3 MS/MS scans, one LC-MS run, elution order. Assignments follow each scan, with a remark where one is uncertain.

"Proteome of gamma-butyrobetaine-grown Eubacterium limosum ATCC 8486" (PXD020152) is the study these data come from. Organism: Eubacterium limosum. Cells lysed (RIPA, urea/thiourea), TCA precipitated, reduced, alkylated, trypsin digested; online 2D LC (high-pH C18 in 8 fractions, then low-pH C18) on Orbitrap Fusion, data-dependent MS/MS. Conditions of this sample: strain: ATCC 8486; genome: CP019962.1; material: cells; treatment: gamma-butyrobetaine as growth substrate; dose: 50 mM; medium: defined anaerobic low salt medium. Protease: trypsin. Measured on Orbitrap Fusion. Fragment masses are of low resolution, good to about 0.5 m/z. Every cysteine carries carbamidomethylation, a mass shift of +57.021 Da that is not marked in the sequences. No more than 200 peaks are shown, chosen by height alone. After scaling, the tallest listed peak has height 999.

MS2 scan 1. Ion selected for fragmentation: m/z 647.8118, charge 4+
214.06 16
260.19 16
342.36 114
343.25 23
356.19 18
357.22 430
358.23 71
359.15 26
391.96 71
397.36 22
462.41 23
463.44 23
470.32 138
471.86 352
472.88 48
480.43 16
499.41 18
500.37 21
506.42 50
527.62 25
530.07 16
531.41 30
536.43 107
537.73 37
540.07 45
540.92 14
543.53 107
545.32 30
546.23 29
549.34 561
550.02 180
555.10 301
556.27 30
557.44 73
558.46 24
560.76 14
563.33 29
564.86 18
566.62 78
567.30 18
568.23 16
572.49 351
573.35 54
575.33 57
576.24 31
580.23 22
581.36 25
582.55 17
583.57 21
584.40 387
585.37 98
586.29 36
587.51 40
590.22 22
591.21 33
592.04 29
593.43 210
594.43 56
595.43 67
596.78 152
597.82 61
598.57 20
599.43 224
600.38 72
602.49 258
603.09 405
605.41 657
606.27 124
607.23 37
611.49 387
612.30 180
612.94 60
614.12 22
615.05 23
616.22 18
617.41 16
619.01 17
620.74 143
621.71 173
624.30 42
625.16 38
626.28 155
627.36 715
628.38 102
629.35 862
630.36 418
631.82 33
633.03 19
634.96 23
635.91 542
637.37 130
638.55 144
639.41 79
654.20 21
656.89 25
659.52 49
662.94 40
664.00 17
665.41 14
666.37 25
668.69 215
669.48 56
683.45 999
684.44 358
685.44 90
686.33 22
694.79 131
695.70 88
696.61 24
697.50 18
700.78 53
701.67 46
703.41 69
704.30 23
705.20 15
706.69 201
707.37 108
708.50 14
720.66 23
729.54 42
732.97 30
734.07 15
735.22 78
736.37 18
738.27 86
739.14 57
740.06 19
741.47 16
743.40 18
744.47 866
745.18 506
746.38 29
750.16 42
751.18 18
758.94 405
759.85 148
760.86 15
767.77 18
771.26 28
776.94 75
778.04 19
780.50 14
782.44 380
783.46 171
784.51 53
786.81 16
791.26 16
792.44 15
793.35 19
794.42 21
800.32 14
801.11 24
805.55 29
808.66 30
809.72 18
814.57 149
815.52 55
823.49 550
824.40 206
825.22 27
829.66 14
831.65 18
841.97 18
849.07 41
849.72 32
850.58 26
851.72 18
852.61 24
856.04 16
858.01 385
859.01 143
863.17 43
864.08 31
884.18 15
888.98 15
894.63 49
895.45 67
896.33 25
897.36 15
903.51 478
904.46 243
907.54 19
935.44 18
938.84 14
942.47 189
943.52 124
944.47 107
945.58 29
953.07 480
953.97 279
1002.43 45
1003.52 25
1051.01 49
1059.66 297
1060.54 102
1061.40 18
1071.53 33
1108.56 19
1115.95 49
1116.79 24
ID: DKMEIHNEFEDQECVVNIPLK at M+1
Confidence: 0.99
Other candidates: none in contention
Modified residues: only the fixed ones
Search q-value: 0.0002
Neutral mass: 2587.218 Da (M+1 peak)
Order not fixed by the main ion series: D1-E10, P19-K21
Ion assignments:
mz,ion
357.22,y3
470.32,y4
584.40,y5
683.45,y6
342.36,y6²⁺
782.44,y7
942.47,y8
471.86,y8²⁺
1071.53,y9
536.43,y9²⁺
637.37,b10²⁺
694.79,b11²⁺
758.94,b12²⁺
823.49,b13²⁺
549.34,b13³⁺
903.51,b14²⁺
953.07,b15²⁺
635.91,b15³⁺
1059.66,b17²⁺
744.47,b18³⁺
814.57,b13-H2O²⁺ or b20³⁺
585.37,y5 M+1
684.44,y6 M+1
783.46,y7 M+1
943.52,y8 M+1

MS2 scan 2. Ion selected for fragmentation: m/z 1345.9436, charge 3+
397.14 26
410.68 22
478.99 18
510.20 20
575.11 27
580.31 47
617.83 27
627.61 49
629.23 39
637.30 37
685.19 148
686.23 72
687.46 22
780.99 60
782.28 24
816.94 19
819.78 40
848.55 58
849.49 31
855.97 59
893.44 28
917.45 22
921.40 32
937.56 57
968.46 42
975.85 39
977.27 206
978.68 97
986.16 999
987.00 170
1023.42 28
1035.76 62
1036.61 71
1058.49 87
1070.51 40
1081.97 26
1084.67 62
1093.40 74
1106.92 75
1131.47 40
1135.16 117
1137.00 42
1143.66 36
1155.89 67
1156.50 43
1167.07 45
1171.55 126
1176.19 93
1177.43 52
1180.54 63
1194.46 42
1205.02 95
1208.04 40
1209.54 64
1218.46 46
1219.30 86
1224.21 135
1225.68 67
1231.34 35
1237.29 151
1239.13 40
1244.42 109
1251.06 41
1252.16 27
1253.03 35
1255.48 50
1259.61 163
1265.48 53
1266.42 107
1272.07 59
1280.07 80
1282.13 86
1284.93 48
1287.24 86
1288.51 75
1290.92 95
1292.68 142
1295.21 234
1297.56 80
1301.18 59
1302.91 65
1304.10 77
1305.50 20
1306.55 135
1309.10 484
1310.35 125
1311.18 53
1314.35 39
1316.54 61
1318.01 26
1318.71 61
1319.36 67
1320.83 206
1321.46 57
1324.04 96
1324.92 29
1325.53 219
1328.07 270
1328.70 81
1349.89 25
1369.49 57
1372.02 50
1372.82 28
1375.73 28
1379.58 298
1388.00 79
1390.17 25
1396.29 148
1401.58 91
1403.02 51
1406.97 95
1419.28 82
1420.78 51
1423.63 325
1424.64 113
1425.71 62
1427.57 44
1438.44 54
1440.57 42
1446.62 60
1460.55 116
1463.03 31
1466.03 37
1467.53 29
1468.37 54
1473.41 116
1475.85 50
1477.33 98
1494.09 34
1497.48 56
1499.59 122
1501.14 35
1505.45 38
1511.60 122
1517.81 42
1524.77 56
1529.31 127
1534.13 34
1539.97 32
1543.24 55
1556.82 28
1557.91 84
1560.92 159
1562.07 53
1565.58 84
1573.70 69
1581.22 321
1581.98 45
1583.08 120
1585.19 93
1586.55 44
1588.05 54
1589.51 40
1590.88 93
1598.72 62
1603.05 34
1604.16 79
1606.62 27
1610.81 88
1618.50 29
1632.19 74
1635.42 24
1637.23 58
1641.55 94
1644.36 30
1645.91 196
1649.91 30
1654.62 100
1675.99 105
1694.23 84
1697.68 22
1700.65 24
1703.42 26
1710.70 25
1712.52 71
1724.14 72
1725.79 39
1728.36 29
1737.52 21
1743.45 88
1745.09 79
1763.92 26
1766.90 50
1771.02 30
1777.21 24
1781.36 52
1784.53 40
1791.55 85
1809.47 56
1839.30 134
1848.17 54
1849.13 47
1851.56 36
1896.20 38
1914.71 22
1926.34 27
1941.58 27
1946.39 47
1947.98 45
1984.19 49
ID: ELLTGTLSTWCGVDTESDVPYEGTPYEWYPTENPK at M+1
Confidence: 0.80
Other candidates: anything else 0.20
Neutral mass: 4034.809 Da (M+1 peak)
Ion assignments:
mz,ion
685.19,y6
1423.63,y11
1581.22,y13
986.16,y16²⁺
1309.10,y22²⁺
1610.81,y27²⁺
1654.62,y28²⁺
1306.55,b24²⁺
1675.99,b29²⁺
1839.30,b32²⁺
1244.42,b11-H2O
1297.56,b24-H2O²⁺
1585.19,b28-H2O²⁺
686.23,y6 M+1
1424.64,y11 M+1

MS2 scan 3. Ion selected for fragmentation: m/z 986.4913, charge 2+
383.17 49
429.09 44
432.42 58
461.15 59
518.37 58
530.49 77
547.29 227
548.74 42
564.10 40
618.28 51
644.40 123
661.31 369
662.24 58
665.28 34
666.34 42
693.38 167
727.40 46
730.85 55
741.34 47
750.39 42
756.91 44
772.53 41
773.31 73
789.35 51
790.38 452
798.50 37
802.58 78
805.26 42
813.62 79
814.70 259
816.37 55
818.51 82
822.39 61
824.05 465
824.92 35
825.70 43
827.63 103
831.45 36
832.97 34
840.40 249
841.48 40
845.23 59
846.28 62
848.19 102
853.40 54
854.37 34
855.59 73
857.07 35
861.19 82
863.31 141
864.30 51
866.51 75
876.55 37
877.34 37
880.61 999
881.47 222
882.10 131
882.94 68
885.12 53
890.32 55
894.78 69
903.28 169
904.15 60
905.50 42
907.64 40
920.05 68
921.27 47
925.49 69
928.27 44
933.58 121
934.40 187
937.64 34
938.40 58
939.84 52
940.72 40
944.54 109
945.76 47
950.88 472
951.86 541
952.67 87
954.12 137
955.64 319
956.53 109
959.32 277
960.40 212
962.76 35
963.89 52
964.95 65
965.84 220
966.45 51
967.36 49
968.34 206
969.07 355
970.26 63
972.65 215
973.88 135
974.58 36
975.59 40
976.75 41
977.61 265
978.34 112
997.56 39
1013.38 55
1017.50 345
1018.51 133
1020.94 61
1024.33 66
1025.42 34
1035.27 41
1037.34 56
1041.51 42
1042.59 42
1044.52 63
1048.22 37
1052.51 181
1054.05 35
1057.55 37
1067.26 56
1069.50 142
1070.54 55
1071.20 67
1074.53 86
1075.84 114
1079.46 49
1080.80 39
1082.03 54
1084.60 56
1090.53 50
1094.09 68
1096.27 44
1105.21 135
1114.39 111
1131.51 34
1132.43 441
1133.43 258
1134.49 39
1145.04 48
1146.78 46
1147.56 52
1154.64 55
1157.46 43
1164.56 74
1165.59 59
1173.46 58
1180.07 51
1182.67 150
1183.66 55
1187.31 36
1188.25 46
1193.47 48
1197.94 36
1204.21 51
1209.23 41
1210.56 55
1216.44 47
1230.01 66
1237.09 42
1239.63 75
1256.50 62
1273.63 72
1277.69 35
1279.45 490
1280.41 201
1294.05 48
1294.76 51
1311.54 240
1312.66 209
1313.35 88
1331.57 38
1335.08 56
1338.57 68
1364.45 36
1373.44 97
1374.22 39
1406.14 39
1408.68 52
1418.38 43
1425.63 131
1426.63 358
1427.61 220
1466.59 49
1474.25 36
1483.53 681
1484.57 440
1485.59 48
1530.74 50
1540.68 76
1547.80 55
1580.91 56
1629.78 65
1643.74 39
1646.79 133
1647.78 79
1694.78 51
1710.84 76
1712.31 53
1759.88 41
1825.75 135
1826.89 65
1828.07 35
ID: VLLYGFFDNLENN(deam)GLDK
Confidence: 0.98
Other candidates: none in contention
Modified residues: deamidation on N13
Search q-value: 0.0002
Neutral mass: 1970.968 Da
Order not fixed by the main ion series: V1-L2, G14-L15
Ion assignments:
mz,ion
547.29,y5
661.31,y6
790.38,y7
903.28,y8
1017.50,y9
1132.43,y10
1279.45,y11
1426.63,y12
1483.53,y13
1646.79,y14
824.05,y14²⁺
1759.88,y15
880.61,y15²⁺
693.38,b6
840.40,b7
955.64,b8
1069.50,b9
1182.67,b10
1311.54,b11
1425.63,b12
1540.68,b13
1710.84,b15
1825.75,b16
773.31,y7-NH3
1114.39,y10-H2O
1466.59,y13-NH3
822.39,b7-H2O
1052.51,b9-NH3
1164.56,b10-H2O
518.37,a5
977.61,precursor-H2O²⁺
662.24,y6 M+1
841.48,b7 M+1
904.15,y8 M+1
956.53,b8 M+1
1018.51,y9 M+1
1070.54,b9 M+1
1133.43,y10 M+1
1183.66,b10 M+1
1280.41,y11 M+1
1312.66,b11 M+1
1427.61,y12 M+1
1484.57,y13 M+1
1647.78,y14 M+1
1826.89,b16 M+1